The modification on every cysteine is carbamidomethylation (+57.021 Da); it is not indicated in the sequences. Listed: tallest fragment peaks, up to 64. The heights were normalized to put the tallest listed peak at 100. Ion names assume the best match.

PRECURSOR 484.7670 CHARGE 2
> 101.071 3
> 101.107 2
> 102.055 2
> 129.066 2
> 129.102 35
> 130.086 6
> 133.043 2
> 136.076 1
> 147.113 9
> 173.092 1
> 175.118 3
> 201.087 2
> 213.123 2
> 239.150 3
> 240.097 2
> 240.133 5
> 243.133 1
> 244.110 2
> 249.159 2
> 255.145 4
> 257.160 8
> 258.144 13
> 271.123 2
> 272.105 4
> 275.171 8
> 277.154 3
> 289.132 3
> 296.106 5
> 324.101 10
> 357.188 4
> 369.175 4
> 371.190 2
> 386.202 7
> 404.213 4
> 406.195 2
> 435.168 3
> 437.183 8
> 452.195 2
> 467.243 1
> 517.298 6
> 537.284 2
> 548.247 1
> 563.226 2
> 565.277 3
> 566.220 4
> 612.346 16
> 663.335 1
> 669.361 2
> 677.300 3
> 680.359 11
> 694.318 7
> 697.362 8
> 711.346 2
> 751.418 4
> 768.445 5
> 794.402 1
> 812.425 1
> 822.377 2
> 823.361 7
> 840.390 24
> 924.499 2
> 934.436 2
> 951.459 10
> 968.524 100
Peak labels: 175.118 is y(1), 249.159 is y(4)^2+, 612.346 is y(5), 768.445 is y(6), 201.087 is b(2), 357.188 is b(3), 697.362 is b(6), 255.145 is y(2)-17, 751.418 is y(6)-17, 102.055 is a(1), 173.092 is a(2), 669.361 is a(6), 968.524 is precursor, 101.107 is imm. K
Putative peptide: EARDPKPR
ID confidence: 90%
Alternatives: n/a
Modifications: none
Monoisotopic mass: 967.5199 Da
Error: -0.5 ppm
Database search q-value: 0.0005
Measured neutral mass: 967.519 Da
Order taken from the database: E1-A2, P5-K6
Probable second peptide in the scan: KCYLEQK, charge 2, m/z 484.75; its peaks: 147.113 is y(1), 275.171 is y(2), 289.132 is b(2), 404.213 is y(3), 452.195 is b(3), 517.298 is y(4), 565.277 is b(4), 680.359 is y(5), 694.318 is b(5), 822.377 is b(6), 840.390 is y(6)

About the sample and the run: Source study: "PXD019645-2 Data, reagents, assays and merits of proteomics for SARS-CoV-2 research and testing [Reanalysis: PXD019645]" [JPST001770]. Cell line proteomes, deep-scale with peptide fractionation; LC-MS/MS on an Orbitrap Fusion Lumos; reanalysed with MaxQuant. Digested with trypsin. Which instrument? Orbitrap Fusion Lumos.